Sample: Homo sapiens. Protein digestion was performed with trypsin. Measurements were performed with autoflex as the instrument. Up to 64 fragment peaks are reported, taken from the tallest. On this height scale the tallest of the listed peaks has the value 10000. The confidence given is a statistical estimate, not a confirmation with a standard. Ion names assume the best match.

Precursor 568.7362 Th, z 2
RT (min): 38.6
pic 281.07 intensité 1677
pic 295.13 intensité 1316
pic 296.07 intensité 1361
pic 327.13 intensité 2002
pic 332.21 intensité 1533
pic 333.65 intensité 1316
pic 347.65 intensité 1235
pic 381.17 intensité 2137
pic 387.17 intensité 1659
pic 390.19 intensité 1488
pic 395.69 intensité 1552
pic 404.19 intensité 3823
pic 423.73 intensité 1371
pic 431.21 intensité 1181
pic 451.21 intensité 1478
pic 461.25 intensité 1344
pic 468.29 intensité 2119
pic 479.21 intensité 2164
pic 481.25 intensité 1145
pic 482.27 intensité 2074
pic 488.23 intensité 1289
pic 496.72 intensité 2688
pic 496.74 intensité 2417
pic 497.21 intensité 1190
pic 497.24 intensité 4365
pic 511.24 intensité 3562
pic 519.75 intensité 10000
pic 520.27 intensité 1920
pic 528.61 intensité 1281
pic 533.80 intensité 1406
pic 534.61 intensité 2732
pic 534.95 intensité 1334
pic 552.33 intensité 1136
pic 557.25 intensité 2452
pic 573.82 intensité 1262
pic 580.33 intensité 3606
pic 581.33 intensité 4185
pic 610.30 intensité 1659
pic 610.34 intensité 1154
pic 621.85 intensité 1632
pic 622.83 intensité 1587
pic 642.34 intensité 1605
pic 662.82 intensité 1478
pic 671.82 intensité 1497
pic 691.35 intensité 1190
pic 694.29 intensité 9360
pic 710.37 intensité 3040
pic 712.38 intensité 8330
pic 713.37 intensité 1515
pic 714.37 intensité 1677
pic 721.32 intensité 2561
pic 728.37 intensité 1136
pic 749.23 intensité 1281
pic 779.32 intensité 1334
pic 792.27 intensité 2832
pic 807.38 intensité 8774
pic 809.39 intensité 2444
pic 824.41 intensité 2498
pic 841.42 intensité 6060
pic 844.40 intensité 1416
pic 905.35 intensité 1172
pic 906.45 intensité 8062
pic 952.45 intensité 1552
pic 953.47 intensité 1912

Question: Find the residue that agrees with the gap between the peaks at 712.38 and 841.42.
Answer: The residue mass of glutamate (E) is 129.04, which matches the gap of 129.04.

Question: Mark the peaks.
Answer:
- y4, 482.27
- y5 +V, 581.33
- y6 +M, 712.38
- y7 +E, 841.42
- b2 +S(+79.97)Q, 296.07
- b6, 792.27
- b7 +L, 905.35
- y8-NH3, 952.45
- b3-H3PO4, 327.13
- b5-H3PO4, 557.25
- b6-H3PO4, 694.29
- b6-H3PO4++, 347.65
- b7-H3PO4, 807.38
- b7-H3PO4++, 404.19
- b8-H3PO4, 906.45
- precursor-H3PO4++, 519.75
- int MVHL, 481.25

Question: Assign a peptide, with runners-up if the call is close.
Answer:
1. S(+79.97)QEMVHLVN (99%)

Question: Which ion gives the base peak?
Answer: Identity of m/z 519.75: precursor-H3PO4++ - the whole peptide after loss of phosphoric acid.

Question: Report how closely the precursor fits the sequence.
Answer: The calculated value is m/z 568.7439, and the resulting error is -13.6 ppm.

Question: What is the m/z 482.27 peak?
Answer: Assignment for m/z 482.27: y4, i.e. the last 4 residues (HLVN), charge 1+.

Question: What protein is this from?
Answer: CD44 antigen (CD44, P16070), residues 706 to 714.